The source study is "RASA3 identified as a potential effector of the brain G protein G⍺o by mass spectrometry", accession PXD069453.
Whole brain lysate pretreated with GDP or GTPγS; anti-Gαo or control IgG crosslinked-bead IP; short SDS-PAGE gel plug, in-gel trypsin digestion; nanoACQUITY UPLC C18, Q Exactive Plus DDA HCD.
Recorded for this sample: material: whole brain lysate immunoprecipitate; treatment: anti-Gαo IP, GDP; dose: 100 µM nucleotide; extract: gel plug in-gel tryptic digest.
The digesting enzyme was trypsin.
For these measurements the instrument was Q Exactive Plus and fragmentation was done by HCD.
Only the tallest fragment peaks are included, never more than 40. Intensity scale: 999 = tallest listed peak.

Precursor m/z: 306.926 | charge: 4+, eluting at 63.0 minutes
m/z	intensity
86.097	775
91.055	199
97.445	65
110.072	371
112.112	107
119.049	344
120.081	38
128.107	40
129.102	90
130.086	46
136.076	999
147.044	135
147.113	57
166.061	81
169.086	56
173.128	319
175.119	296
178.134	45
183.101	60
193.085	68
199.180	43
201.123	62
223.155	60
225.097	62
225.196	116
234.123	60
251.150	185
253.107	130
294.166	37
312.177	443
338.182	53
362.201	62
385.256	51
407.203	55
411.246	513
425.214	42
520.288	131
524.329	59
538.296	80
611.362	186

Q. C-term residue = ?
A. R, that is, arginine.

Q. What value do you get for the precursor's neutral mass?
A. Result 1223.675 Da; calc: (m/z − 1.00728) × 4.

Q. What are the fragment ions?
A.
175.119 y1 +R
312.177 y2 +H
411.246 y3 +V
524.329 y4 +I
611.362 y5 +S
294.166 y2-18
173.128 int(SL-28)
201.123 int(SL)
223.155 int(LH-28)
225.097 int(HS)
251.150 int(LH)
338.182 int(LHS)
425.214 int(HSLS)
86.097 imm(L/I)
110.072 imm(H)
136.076 imm(Y)

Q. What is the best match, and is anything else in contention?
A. YLHSLSIVHR 99%